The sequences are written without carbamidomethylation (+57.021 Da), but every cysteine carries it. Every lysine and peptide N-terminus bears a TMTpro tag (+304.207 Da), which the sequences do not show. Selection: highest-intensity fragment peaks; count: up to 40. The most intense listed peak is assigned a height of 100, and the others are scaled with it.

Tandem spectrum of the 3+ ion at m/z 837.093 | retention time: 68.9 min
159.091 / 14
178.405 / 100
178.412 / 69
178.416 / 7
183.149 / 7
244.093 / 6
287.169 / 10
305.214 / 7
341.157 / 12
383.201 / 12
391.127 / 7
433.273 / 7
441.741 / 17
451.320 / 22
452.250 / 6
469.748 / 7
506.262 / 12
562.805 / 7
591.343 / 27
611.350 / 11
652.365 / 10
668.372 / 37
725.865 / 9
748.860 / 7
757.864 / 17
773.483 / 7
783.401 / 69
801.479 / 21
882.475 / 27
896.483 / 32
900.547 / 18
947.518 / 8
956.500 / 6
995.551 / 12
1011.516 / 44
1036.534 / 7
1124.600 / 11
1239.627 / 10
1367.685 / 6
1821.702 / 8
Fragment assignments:
451.320 → y1 +K
611.350 → y2 +C
668.372 → y3 +G
896.483 → y5 +ID
995.551 → y6 +V
452.250 → b1 +M(+15.99)
652.365 → b3 +VT
783.401 → b4 +M
882.475 → b5 +V
1011.516 → b6 +E
1124.600 → b7 +I
1239.627 → b8 +D
1367.685 → b9 +Q
383.201 → y4-H2O(2+)
947.518 → b6-CH4SO
244.093 → internal-DQ
391.127 → internal-DQM(+15.99)
305.214 → tag ion
Peptide: M(+15.99)VTMVEIDQM(+15.99)VIDGCK (99%)
Modified residues: oxidation on M1 and oxidation on M10
Chemical formula: C93[13C]14H183N21[15N]4O34S4
Calculated mass: 2508.2593 Da
Intensity explained: 46%
Backbone bonds with an ion: 13 of 15
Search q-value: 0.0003
Protein: Spermine synthase (SMS, P52788)
Organism: Homo sapiens
Neutral mass: 2508.257 Da

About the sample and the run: Derived from Homo sapiens. Recorded for this sample: strain: HCT116; material: cell lysate; extract: soluble fraction after 48-58 °C heat gradient; multiplexed treatments: water control, O-acetyl-ADP-ribose, ADP-ribose, nicotinamide, NAD, AMP (1 mM each). Proteins were cut into peptides with trypsin. Peptides were fragmented with HCD and the spectra were recorded on Orbitrap Fusion Lumos.